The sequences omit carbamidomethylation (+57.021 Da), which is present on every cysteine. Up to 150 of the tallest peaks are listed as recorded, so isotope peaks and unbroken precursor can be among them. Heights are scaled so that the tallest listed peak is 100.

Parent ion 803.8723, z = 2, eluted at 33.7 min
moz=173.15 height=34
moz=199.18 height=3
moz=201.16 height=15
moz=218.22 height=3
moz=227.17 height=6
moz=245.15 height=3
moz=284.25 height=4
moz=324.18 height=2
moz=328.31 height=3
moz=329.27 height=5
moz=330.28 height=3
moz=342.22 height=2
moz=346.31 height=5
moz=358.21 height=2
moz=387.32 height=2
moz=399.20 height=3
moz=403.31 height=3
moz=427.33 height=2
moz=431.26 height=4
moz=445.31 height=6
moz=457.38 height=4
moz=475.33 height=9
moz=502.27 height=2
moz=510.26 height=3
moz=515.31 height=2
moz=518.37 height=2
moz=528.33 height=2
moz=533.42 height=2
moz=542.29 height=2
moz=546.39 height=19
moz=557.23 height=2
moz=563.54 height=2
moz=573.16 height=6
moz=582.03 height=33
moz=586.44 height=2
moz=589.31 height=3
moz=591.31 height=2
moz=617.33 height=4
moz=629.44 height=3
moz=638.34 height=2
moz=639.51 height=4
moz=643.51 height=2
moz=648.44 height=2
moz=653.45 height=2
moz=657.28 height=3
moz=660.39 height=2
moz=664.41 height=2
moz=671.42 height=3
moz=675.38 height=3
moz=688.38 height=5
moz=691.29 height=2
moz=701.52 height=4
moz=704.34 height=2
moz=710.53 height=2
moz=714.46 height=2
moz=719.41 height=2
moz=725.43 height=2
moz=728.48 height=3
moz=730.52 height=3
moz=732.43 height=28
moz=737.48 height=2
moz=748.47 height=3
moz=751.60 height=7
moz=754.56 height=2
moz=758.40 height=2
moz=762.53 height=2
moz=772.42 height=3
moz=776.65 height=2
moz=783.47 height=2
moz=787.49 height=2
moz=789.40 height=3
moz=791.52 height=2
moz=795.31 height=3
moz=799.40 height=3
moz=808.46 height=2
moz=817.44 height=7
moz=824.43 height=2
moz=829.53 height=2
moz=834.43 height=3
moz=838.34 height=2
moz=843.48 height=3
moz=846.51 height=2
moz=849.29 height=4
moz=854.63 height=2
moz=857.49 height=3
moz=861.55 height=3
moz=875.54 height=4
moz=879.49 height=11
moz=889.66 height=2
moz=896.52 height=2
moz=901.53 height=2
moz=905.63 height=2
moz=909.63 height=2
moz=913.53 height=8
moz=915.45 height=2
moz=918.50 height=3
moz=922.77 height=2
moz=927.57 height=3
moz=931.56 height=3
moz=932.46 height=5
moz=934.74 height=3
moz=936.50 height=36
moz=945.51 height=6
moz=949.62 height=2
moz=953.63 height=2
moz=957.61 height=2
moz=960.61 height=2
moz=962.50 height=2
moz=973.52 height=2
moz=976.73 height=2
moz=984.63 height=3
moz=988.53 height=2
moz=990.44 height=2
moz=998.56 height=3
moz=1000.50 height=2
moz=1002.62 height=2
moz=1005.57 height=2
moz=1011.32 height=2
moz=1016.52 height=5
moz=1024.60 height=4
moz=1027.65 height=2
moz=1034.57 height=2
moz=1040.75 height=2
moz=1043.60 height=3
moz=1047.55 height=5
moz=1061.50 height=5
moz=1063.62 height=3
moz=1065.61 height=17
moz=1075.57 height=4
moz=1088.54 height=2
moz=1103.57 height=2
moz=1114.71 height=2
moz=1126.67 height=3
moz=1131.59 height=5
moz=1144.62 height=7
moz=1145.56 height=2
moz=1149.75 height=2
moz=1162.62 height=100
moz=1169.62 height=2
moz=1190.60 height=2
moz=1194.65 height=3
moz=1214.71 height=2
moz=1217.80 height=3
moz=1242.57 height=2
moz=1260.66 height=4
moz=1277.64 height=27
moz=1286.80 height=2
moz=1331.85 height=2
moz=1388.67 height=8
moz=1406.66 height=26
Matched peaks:
  218.22 y2 +AK
  346.31 y3 +Q
  475.33 y4 +E
  546.39 y5 +A
  732.43 y6 +W
  879.49 y7 +F
  936.50 y8 +G
  1065.61 y9 +E
  1162.62 y10 +P
  582.03 y10^2
  1277.64 y11 +D
  1406.66 y12 +E
  201.16 b2 +SI
  445.31 b4 +ED
  542.29 b5 +P
  671.42 b6 +E
  728.48 b7 +G
  875.54 b8 +F
  1061.50 b9 +W
  329.27 y3-NH3
  528.33 y5-H2O
  714.46 y6-H2O
  861.55 y7-H2O
  918.50 y8-H2O
  1047.55 y9-H2O
  1144.62 y10-H2O
  1388.67 y12-H2O
  857.49 b8-H2O
  1043.60 b9-H2O
  173.15 a2
What it could be:
1) SIEDPEGFWAEQAK - near certain
PTMs: none; Elemental formula: C72H103N17O25; Calculated monoisotopic mass: 1605.7311 Da; Precursor error: -0.7 ppm; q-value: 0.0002; Order not fixed by the main ion series: S1-I2, A13-K14

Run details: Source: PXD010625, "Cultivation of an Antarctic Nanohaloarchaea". Cell pellet bead-beaten in RIPA buffer; proteins separated on 3-8% Tris-acetate gel, silver-stained, sliced by size range, reduced, alkylated, trypsin-digested in gel; nanoLC-MS/MS on Orbitrap Fusion Lumos. Experimental condition: run type: fraction series; organism: Candidatus Nanohaloarchaeum antarcticus with Halorubrum lacusprofundi (enrichment co-culture); material: cells (whole cell protein extract); extract: SDS-PAGE gel slice, in-gel trypsin digest; fraction: gel slice 52-95 kDa. Enzyme used for proteolysis: trypsin. Acquired on Orbitrap Fusion Lumos. Fragment tolerance: 0.5 m/z.